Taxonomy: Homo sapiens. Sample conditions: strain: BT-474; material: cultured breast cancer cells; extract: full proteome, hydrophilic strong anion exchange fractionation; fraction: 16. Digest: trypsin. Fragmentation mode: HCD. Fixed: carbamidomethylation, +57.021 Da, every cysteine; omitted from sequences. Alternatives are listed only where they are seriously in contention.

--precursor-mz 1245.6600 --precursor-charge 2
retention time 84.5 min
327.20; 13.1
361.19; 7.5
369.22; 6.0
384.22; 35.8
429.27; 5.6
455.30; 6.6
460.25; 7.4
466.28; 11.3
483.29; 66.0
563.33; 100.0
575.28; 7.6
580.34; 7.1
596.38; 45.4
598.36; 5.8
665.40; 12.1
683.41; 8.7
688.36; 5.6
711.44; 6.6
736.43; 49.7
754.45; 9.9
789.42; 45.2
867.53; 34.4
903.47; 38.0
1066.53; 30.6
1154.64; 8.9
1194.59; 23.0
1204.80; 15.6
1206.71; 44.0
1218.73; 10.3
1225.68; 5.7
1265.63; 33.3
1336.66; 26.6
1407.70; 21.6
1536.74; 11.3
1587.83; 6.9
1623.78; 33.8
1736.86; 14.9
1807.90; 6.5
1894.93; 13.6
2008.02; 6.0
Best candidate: [+43.0058]-ILGGVISAISEAAAQYNPEPPPPR
Confidence in the match: probable, 90%
Precursor mass error: +5.6 ppm
Explained intensity: 85%
Bond coverage: 18 of 23
Residues whose order the peaks leave open: I1-G3, P18-E19, P22-R24
Peak assignments: 563.33 (y5+), 483.29 (b5+), 736.43 (b8-H2O+), 596.38 (b6+), 789.42 (y7+), 903.47 (y8+), 384.22 (b4+), 867.53 (b9+), 1623.78 (y15+), 1265.63 (y11+), 1066.53 (y9+), 1336.66 (y12+), 1194.59 (y10+), 1407.70 (y13+), 1736.86 (y16+), 1894.93 (y18+), 327.20 (b3+), 665.40 (b7-H2O+), 1536.74 (y14+), 466.28 (y4+), 754.45 (b8+), 1154.64 (b12+), 683.41 (b7+), 1587.83 (b16+), 455.30 (a5+), 1807.90 (y17+), 2008.02 (y19+), 369.22 (y3+), 1225.68 (b13+)